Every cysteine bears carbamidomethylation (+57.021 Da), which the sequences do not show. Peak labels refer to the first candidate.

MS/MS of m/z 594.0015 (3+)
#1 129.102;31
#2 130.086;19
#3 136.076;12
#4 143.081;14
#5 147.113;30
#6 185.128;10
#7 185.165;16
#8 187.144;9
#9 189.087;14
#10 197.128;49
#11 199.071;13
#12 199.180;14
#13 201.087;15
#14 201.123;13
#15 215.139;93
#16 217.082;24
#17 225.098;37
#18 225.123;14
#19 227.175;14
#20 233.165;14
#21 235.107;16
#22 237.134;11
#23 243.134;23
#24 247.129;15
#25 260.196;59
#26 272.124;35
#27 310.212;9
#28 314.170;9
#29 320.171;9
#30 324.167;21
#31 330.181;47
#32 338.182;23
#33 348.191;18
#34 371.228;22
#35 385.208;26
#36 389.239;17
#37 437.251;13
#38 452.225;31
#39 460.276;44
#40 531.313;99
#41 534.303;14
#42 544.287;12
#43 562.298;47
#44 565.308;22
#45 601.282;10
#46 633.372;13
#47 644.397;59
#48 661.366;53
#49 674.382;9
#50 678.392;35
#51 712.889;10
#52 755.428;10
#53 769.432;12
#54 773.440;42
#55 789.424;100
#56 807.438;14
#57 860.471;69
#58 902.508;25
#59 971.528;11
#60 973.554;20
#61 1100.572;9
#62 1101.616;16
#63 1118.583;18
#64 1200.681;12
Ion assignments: 147.113 y1, 260.196 y2, 389.239 y3, 460.276 y4, 531.313 y5, 644.397 y6, 773.440 y7, 860.471 y8, 973.554 y9, 1101.616 y10, 1200.681 y11, 712.889 y13²⁺, 769.432 y14²⁺, 243.134 b2, 807.438 b7, 129.102 y1-H2O, 130.086 y1-NH3, 371.228 y3-H2O, 755.428 y7-H2O, 225.123 b2-H2O, 562.298 b5-H2O, 661.366 b6-H2O, 789.424 b7-H2O, 902.508 b8-H2O, 1118.583 b10-H2O, 215.139 a2, 143.081 internal AA, 185.128 internal IA, 189.087 internal SE-CO, 199.071 internal SE-H2O, 199.180 internal LI-CO, 201.087 internal AE, 201.123 internal IS, 217.082 internal SE, 225.098 internal SH, 227.175 internal LI, 237.134 internal HV, 272.124 internal AAE, 314.170 internal EIA, 320.171 internal ISH-H2O, 324.167 internal SHV, 338.182 internal ISH, 385.208 internal EIAA, 437.251 internal ISHV, 452.225 internal SHVQ
Top hit: ELISHVQISEIAAELK
How sure: high, 99%
Calculated monoisotopic mass: 1778.9778 Da
Precursor error: +2.7 ppm
Share of listed intensity explained: 79%
Cleavages seen: 13 of 15
Measured neutral mass: 1778.983 Da
Order not shown by the fragments: E1-L2, S4-H5

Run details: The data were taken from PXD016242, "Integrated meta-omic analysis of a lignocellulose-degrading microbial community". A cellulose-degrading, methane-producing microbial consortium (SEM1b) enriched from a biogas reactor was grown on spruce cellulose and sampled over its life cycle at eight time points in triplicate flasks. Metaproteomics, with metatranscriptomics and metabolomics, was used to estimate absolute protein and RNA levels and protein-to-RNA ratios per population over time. Sample conditions: organism: SEM1b microbial consortium (Ruminiclostridium thermocellum, Coprothermobacter proteolyticus, Methanothermobacter thermautotrophicus and others); material: cells from culture; medium: spruce cellulose medium; time: 13 h. Proteolytic enzyme: trypsin. Which instrument and fragmentation? Q Exactive and HCD.